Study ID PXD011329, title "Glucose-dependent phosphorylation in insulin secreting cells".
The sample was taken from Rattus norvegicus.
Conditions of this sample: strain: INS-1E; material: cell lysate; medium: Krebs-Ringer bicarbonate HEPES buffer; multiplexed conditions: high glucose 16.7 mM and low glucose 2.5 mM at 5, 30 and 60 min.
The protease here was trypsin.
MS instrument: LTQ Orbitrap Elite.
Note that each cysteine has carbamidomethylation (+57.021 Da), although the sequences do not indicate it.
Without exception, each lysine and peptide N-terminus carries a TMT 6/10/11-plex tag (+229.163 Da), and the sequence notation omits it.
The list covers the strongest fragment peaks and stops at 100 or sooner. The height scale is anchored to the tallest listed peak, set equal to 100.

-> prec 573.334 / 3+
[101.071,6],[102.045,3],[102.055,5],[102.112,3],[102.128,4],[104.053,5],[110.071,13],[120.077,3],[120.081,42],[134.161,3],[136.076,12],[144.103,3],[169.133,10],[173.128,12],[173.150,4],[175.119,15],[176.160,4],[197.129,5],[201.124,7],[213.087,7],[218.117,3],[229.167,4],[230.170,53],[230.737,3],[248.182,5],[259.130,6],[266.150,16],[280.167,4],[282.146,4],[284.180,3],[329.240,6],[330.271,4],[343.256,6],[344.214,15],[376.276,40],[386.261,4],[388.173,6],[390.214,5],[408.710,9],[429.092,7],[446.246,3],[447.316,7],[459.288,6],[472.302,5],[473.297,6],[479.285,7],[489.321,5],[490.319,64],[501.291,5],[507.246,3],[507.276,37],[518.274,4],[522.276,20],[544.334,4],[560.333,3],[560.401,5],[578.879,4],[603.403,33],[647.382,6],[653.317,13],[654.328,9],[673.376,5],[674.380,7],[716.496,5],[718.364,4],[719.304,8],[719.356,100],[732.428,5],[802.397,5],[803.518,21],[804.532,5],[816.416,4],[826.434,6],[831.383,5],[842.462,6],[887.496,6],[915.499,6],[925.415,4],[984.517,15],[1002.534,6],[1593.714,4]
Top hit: NYPDPVSIINK
Certainty: confident, 99%
Modified residues: only the fixed ones; Chemical formula: C73[13C]8H130N16[15N]2O22; Bond coverage: 8 of 10; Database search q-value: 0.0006; Protein: Isoleucine--tRNA ligase, cytoplasmic (Iars1, F1LS86); Species: Rattus norvegicus; Precursor neutral mass: 1716.980 Da; Order not shown by the fragments: P3-D4, S7-I8
Peak labels: y1+ at 376.28, y2+ at 490.32, y3+ at 603.40, y5+ at 803.52, b1+ at 344.21, b2+ at 507.28, b4+ at 719.36, b5+ at 816.42, y2-NH3+ at 473.30, a2+ at 479.29, PV-CO internal at 169.13, SI-CO internal at 173.13, PV internal at 197.13, SI internal at 201.12, PD internal at 213.09, imm. Y at 136.08, whole tag at 230.17